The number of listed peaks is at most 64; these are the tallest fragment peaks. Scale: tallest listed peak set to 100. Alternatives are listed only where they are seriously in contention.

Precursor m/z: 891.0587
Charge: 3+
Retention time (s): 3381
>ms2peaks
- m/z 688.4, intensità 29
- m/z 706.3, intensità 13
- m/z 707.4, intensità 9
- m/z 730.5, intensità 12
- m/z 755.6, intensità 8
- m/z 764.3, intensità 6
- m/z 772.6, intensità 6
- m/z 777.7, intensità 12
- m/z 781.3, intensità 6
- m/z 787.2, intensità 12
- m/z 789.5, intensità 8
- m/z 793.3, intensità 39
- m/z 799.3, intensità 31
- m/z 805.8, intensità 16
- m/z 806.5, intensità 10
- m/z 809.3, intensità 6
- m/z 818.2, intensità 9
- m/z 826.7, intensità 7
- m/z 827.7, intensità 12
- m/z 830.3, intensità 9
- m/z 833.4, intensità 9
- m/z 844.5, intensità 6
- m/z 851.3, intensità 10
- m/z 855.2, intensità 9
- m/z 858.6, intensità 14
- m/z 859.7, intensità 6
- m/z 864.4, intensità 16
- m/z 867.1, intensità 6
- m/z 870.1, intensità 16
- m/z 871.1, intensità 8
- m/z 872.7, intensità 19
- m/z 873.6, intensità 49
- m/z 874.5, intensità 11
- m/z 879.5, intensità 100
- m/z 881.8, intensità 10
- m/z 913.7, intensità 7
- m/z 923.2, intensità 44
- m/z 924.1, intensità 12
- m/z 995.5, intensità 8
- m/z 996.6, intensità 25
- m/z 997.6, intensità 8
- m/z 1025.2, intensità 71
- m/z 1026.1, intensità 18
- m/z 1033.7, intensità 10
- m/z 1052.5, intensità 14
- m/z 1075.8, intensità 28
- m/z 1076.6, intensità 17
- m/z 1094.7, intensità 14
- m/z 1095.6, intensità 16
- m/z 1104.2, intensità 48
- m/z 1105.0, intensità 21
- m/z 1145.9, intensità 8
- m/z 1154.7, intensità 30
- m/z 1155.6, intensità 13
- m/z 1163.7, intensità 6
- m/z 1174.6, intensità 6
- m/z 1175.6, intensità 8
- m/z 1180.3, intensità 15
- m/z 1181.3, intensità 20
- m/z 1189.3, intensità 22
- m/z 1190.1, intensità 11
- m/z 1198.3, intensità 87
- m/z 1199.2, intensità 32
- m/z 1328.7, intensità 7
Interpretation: FESTGTGFSFTNYNAHEM(+15.99)MQTVR
Match probability: 0.50
Other contenders: FESTGTGFSFTNYNAHEMM(+15.99)QTVR (confidence 0.45)
The peaks do not settle the modification site.
Taxon: Butyrivibrio fibrisolvens
Interpreted peaks (first sequence): y12++ = 755.6, b14++ = 777.7, y6 = 781.3, y21+++ = 799.3, y13++ = 805.8, b8-H2O = 809.3, y14++ = 879.5, b16++ = 881.8, y15++ = 923.2, y16++ = 996.6, y17++ = 1025.2, y18++ or b19-H2O++ = 1075.8, y19++ = 1104.2, y20++ = 1154.7, y21++ = 1198.3

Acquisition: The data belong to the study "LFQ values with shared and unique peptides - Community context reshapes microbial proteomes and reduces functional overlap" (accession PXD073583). Synthetic consortia of gut-derived bacteria were grown as single cultures, pairwise cultures and four-member communities in YCFA medium with wheat straw fiber or fructose as the carbon source. Proteomes of cell pellets and supernatants were profiled to test how community partners, versus carbon source, shape each species' protein abundance and functional overlap. Protease used: trypsin. The experiment used CID for fragmentation. MS2 resolution: low (0.5 m/z tolerance).